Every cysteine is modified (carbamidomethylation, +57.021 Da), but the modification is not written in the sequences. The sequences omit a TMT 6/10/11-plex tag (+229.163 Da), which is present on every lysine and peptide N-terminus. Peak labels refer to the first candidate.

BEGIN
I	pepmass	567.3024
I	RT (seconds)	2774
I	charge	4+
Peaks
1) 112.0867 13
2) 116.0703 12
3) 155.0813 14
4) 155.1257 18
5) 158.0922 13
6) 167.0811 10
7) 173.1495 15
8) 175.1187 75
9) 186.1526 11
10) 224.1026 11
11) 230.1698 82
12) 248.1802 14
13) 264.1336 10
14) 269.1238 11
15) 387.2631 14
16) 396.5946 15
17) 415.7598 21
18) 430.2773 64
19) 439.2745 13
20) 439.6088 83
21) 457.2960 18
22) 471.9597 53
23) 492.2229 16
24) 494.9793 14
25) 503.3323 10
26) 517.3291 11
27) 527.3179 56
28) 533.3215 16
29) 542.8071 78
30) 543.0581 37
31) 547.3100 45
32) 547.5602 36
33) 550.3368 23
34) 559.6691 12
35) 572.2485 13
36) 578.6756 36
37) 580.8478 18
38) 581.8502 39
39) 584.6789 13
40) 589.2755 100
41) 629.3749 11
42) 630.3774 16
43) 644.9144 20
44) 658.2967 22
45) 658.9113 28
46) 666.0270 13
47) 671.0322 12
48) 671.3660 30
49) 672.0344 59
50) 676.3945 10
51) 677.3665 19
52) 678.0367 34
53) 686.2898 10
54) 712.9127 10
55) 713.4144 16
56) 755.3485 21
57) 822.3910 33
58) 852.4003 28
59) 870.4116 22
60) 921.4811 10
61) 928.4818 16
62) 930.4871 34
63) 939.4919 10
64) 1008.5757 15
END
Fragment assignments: 589.2755 [y5+], 439.6088 [b6+++], 230.1698 [whole tag], 542.8071 [precursor-H3PO4++++], 175.1187 [y1+], 471.9597 [b7+++], 543.0581 [precursor-H3PO4++++ 13C], 658.9113 [b6++], 852.4003 [y8-H3PO4+], 658.2967 [y6-H3PO4+], 755.3485 [y7-H3PO4+], 415.7598 [b4++], 492.2229 [y4+], 396.5946 [b5+++], 112.0867 [imm. R-NH3], 158.0922 [y1-NH3+], 572.2485 [y5-NH3+]
Candidate: GKGEKEPPS[Phospho]PGMER
How sure: secure
PTMs: phosphorylation on S9; Monoisotopic mass: 2265.1797 Da; Matched intensity: 42%; Bond coverage: 7 of 13; Organism: Homo sapiens; Precursor neutral mass: 2265.180 Da; Residues whose order the peaks leave open: G1-E4, P8-S9, G11-E13

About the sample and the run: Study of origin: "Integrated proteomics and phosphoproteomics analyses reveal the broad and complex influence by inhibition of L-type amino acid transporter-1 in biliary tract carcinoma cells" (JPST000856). Sample: Homo sapiens. Sample details: strain: HuCCT1; material: biliary tract cancer cells; extract: IMAC phosphopeptide enrichment. Cleavage enzyme: trypsin. Measured on Q Exactive.